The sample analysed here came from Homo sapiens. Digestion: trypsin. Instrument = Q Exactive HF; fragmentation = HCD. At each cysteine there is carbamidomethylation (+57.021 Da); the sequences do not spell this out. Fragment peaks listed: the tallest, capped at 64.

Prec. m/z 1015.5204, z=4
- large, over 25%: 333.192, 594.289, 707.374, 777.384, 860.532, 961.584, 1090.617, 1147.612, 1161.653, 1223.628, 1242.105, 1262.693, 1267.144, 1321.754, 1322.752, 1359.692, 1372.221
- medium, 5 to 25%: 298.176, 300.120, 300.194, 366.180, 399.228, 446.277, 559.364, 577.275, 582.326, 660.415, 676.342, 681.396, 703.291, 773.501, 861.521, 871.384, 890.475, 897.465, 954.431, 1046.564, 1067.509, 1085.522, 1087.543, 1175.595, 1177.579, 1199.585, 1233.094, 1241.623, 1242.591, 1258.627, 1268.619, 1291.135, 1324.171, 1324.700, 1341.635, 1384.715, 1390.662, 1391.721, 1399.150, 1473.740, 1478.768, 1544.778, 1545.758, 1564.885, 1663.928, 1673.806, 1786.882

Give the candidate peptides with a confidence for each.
{"EDKESNPATINAATELDTPKDLQVSETAETSLTLLWK": "90%"}

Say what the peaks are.
333.19: y2+, 446.28: y3+, 559.36: y4+, 660.42: y5+, 773.50: y6+, 860.53: y7+, 961.58: y8+, 1090.62: y9+, 1161.65: y10+, 1262.69: y11+, 1391.72: y12+, 1478.77: y13+, 1359.69: y24++, 703.29: b6+, 871.38: b8+, 1085.52: b10+, 1341.64: b13+, 1177.58: b22++, 1241.62: b23++, 1291.14: b24++, 1399.15: b26++, 954.43: b9-H2O+, 1067.51: b10-H2O+, 1233.09: b23-NH3++, 1390.66: b26-NH3++, 582.33: int(PKDLQ), 681.40: int(PKDLQV)
Likely co-fragmented peptide: VVTPLSPPTNLHLEANPDTGVLTVSWER [z=3] - 300.19: b3+, 577.28: y4+, 676.34: y5+, 890.48: y7+, 1046.56: y9+, 1147.61: y10+, 1473.74: y13+, 1544.78: y14+